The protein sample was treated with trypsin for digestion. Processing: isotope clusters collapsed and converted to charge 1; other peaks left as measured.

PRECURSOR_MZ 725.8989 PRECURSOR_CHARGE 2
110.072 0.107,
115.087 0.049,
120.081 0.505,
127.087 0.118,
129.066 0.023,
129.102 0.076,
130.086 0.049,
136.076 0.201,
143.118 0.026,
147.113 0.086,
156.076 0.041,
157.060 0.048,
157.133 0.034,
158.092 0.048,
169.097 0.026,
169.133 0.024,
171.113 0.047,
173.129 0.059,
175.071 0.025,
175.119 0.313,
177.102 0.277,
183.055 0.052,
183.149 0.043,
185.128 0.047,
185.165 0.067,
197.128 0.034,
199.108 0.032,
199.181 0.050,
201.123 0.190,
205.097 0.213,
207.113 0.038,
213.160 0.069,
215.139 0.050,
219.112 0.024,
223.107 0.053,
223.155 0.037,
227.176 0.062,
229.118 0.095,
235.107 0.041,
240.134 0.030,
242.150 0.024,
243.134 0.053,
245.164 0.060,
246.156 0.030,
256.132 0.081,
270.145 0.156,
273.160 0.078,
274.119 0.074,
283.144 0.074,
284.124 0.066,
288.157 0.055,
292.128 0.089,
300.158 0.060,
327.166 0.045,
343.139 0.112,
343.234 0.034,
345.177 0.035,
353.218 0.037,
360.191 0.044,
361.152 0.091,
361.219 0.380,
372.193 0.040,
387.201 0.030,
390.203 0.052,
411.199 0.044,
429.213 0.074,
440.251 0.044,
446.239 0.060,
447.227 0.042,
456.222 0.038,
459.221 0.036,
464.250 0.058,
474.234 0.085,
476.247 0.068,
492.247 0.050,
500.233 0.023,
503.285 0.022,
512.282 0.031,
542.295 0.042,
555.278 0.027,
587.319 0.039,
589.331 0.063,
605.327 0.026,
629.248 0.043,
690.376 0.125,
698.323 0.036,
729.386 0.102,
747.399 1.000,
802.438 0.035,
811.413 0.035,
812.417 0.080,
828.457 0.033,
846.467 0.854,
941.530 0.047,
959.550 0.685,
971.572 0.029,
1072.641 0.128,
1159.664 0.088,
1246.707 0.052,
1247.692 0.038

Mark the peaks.
ion	m/z
Imm-F	120.08
int(SS-H2O)	157.06
y1-NH3	158.09
int(SL-CO)	173.13
int(SS)	175.07
y1	175.12
a2	177.10
int(LV-CO)	185.17
int(TL-H2O)	197.13
int(LL-CO)	199.18
int(SL)	201.12
b2	205.10
int(FS-CO)	207.11
int(LV)	213.16
int(TL)	215.14
int(LL)	227.18
int(LD)	229.12
int(FS)	235.11
int(SSL-H2O)	270.15
b3-H2O	274.12
int(SSL)	288.16
b3	292.13
b4-H2O	361.15
y3	361.22
y4-NH3	459.22
a5	464.25
b5-H2O	474.23
y4	476.25
b5	492.25
b6-H2O	587.32
y5	589.33
b6	605.33
y6	690.38
y7-H2O	729.39
y7	747.40
y8-H2O	828.46
y8	846.47
y9-H2O	941.53
y9	959.55
y10	1072.64
y11	1159.66
y12	1246.71

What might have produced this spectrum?
GFSSLLVGTLDSVR
Confidence: high, 99%
Competing matches: -